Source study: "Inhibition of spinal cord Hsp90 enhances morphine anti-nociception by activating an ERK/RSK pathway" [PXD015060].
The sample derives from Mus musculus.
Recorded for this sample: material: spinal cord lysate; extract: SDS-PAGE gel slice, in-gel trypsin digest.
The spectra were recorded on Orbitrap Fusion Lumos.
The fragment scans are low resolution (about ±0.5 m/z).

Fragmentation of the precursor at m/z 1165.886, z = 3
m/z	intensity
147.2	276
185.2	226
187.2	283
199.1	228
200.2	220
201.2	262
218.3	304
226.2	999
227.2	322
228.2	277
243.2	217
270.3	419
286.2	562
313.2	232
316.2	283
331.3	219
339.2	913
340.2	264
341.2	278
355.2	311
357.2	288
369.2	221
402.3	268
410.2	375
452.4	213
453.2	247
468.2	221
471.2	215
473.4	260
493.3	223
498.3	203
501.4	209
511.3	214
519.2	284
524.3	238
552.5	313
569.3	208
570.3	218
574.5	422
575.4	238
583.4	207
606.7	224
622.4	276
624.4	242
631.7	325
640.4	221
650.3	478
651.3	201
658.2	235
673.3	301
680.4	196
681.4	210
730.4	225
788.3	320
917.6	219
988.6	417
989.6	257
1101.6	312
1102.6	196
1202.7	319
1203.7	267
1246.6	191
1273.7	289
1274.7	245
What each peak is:
y1 +K: 147.2
y2 +A: 218.3
y3 +L: 331.3
y4 +A: 402.3
y5 +A: 473.4
y6 +T: 574.5
y7 +V: 673.3
y8 +D: 788.3
y9 +E: 917.6
y10 +A: 988.6
y11 +L: 1101.6
y12 +T: 1202.7
y13 +A: 1273.7
b2 +RL: 270.3
b5 +S(+79.97)NV: 650.3
b6^2 +S: 369.2
y2-NH3: 201.2
y3-H2O: 313.2
b3-H3PO4: 339.2
b4-H3PO4: 453.2
b5-H3PO4: 552.5
b10-H3PO4^2: 519.2
b5 M+1: 651.3
y10 M+1: 989.6
y11 M+1: 1102.6
y12 M+1: 1203.7
y13 M+1: 1274.7
Proposed sequence: RLS(+79.97)NVSSSGS(+79.97)INLLES(+79.97)PQLATLAEDVTAALAK, 20% or RLS(+79.97)NVSSS(+79.97)GSINLLES(+79.97)PQLATLAEDVTAALAK, 15% or RLS(+79.97)NVSS(+79.97)SGSINLLES(+79.97)PQLATLAEDVTAALAK, 15% or RLS(+79.97)NVS(+79.97)SSGSINLLES(+79.97)PQLATLAEDVTAALAK, 10%
Neutral mass: 3494.636 Da